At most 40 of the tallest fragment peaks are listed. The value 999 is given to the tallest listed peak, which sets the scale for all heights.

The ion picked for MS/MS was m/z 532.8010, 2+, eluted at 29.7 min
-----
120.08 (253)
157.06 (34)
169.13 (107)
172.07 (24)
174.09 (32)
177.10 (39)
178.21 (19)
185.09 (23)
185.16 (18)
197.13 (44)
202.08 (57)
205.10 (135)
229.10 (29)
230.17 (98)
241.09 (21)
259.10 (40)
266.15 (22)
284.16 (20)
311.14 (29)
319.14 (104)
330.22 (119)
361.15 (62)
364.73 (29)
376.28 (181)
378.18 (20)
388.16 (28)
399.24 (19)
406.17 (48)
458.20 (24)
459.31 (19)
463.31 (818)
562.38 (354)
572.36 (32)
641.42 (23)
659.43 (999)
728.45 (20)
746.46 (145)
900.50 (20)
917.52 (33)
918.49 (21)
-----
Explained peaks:
376.28	y1
463.31	y2
562.38	y3
659.43	y4
330.22	y4++
746.46	y5
917.52	y7
205.10	b2
319.14	b3
406.17	b4
641.42	y4-H2O
728.45	y5-H2O
364.73	y5-H2O++
900.50	y7-NH3
388.16	b4-H2O
177.10	a2
378.18	a4
169.13	int(PV-CO)
172.07	int(GN)
174.09	int(NS-CO)
185.09	int(SP)
197.13	int(PV)
202.08	int(NS)
241.09	int(GNS-H2O)
259.10	int(GNS)
266.15	int(SPV-H2O)
284.16	int(SPV)
120.08	immonium F
230.17	tag ion
Peptide call: FGNSPVSK(tmt) (high, 99%)
Calculated monoisotopic mass: 1063.5865 Da
Mass error: +0.9 ppm
Intensity explained: 93%
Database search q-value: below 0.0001
Organism: Mus musculus

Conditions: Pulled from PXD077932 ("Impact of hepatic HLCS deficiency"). Sample from Mus musculus. Sample conditions: run type: fraction series; material: liver; genotype: Hlcs floxed; time: 24 h fasted; tmt mix: eGFP-injected control and iCre-injected Hlcs liver knockout; fraction: 17. Digested with trypsin. Acquired on Orbitrap Fusion Lumos with HCD.